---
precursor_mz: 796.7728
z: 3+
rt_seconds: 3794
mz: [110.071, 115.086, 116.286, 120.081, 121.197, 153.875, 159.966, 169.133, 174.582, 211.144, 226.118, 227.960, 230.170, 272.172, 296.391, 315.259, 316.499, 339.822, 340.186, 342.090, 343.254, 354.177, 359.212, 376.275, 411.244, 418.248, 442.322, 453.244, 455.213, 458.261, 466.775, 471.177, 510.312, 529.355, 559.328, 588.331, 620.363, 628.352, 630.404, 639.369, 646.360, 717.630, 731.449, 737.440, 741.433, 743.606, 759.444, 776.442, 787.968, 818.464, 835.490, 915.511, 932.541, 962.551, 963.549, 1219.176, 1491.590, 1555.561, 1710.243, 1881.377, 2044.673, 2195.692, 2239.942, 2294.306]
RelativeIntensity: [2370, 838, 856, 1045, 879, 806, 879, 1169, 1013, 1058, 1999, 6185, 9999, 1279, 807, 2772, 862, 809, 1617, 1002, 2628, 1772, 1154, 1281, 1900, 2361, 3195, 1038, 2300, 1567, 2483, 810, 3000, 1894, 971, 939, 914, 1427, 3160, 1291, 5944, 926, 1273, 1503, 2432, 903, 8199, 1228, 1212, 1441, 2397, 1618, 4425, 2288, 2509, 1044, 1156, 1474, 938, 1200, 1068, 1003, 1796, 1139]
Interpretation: [+229.1629]-ESLSIPLEDTAAPPVPNRPR
Estimated probability: 0.90
Modifications: a TMT 6/10/11-plex tag on the N-terminus
Chemical formula: C102[13C]4H175N28[15N]O33
Matched intensity: 45%
Bond coverage: 9 of 19
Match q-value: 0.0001
Protein: Sponge, isoform E (spg, Q9VAS8)
Labelled peaks: whole tag at 230.170; y2 at 272.172; internal PLE at 340.186; b1 at 359.212; y3-NH3 at 411.244; y7++ at 418.248; internal PLED at 455.213; y8-NH3++ at 458.261; y8++ at 466.775; b3 at 559.328; y11++ at 588.331; b4-H2O at 628.352; y5 at 639.369; b4 at 646.360; a5 at 731.449; b5-H2O at 741.433; b5 at 759.444; y7-NH3 at 818.464; y7 at 835.490; y8 at 932.541

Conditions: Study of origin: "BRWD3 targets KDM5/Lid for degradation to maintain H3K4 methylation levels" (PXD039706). The sample was taken from Drosophila melanogaster. Sample conditions: material: embryos; time: 18-24 h after egg laying; extract: anti-HA immunoprecipitation; mixed conditions: BRWD3-HA IP and Oregon-R control IP, 3 replicates each. The protein sample was treated with trypsin for digestion. The spectra come from Orbitrap Fusion, and fragmentation was by HCD.